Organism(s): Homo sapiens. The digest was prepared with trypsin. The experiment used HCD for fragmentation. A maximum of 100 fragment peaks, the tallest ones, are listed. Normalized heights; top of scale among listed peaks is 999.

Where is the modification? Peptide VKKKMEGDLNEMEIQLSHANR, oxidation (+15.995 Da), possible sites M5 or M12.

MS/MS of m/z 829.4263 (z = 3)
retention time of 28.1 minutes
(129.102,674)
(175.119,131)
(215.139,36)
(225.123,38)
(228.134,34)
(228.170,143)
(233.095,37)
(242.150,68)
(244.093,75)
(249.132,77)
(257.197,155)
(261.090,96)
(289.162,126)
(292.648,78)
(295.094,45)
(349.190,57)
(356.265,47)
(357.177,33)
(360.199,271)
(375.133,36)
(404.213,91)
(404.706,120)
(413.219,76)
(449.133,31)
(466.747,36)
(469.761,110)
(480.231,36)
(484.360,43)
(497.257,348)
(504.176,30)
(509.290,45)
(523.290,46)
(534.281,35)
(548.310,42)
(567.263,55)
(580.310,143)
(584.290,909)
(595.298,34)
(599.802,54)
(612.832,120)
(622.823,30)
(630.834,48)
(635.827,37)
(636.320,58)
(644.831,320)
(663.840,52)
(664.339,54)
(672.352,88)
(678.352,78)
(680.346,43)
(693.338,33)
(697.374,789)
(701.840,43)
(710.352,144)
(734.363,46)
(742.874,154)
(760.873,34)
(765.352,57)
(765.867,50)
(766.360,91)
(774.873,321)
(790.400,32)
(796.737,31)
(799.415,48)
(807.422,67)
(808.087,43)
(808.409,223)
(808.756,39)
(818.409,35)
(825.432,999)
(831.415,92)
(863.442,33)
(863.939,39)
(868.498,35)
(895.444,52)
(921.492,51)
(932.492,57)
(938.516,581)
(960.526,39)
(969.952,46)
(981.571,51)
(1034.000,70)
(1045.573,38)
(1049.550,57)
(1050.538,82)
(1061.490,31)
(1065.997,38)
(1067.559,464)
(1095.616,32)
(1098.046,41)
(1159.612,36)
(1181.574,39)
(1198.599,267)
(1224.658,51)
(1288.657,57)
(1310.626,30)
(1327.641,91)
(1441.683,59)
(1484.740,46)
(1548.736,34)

The modification must be on M5, not on M12, to fit b10++ at 580.310, b11++ at 644.831 and y10 at 1198.599. Answer: M5 (VKKKM[Oxidation]EGDLNEMEIQLSHANR).

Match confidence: probable
What each peak is:
- 175.12: y1
- 228.13: internal-LN
- 228.17: b2
- 233.10: internal-EM-CO
- 242.15: internal-IQ
- 244.09: internal-NE
- 249.13: y4++
- 257.20: internal-KK
- 261.09: internal-EM
- 289.16: y2
- 292.65: y5++
- 349.19: y6++
- 356.27: b3
- 357.18: internal-LNE
- 360.20: y3
- 375.13: internal-NEM
- 404.21: y7-H2O++
- 404.71: y7-NH3++
- 413.22: y7++
- 449.13: internal-M[Oxidation]EGD
- 466.75: b8++
- 469.76: y8++
- 480.23: y4-NH3
- 484.36: b4
- 497.26: y4
- 504.18: internal-NEME
- 523.29: b9++
- 534.28: y9++
- 567.26: y5-NH3
- 580.31: b10++
- 584.29: y5
- 599.80: y10++
- 635.83: b11-H2O++
- 636.32: b11-NH3++
- 644.83: b11++
- 680.35: y6-NH3
- 697.37: y6
- 701.84: b12-NH3++
- 710.35: b12++
- 765.87: b13-H2O++
- 766.36: b13-NH3++
- 774.87: b13++
- 807.42: y7-H2O
- 808.09: precursor-CH4SO+++
- 808.41: y7-NH3
- 825.43: y7
- 831.42: b14++
- 895.44: b15++
- 921.49: y8-NH3
- 932.49: b8
- 938.52: y8
- 981.57: b9-CH4SO
- 1034.00: y18-CH4SO++
- 1045.57: b9
- 1049.55: y9-H2O
- 1050.54: y9-NH3
- 1066.00: y18++
- 1067.56: y9
- 1095.62: b10-CH4SO
- 1159.61: b10
- 1181.57: y10-NH3
- 1198.60: y10
- 1224.66: b11-CH4SO
- 1288.66: b11
- 1310.63: y11-NH3
- 1327.64: y11
- 1441.68: y12
- 1484.74: b13-CH4SO
- 1548.74: b13